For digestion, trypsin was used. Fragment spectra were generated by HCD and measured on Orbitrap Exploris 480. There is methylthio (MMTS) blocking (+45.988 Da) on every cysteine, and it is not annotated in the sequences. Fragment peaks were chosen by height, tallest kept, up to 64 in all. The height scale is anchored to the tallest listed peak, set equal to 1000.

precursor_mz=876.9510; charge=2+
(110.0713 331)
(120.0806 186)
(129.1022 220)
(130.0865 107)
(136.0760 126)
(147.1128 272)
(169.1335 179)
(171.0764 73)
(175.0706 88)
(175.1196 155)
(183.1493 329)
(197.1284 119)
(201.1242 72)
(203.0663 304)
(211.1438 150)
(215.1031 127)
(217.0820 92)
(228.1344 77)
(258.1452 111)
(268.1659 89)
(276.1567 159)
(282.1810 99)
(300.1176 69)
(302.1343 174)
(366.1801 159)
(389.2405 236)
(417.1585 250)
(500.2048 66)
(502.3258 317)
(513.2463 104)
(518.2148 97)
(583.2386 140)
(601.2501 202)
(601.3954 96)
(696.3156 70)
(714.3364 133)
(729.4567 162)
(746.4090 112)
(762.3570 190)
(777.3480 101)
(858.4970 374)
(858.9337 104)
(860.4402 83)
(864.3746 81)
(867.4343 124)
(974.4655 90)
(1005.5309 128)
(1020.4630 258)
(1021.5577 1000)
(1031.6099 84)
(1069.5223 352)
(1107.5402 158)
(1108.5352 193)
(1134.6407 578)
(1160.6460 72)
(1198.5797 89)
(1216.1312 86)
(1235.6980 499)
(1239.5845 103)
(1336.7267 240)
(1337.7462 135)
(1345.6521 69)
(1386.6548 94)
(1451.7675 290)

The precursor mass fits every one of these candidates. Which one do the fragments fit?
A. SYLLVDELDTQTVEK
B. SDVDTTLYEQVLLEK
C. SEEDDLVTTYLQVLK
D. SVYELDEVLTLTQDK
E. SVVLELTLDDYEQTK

Candidate B: SDVDTTLYEQVLLEK. Matches (b and y ions) = 2 for A, 16 for B, 2 for C, 1 for D and 1 for E.

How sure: high
Fragment assignments: y8 (1021.5577); y9 (1134.6407); y10 (1235.6980); y7 (858.4970); y4 (502.3258); b2 (203.0663); y12 (1451.7675); y1 (147.1128); b4 (417.1585); y11 (1336.7267); y3 (389.2405); y1-H2O (129.1022); b6-H2O (601.2501); b3 (302.1343); y6 (729.4567); y2 (276.1567); b7-H2O (714.3364); internal DV (215.1031); immonium Y (136.0760); y2-H2O (258.1452); y1-NH3 (130.0865); b5 (518.2148); y5 (601.3954); internal DT (217.0820); a2 (175.0706); internal QV (228.1344); b5-H2O (500.2048)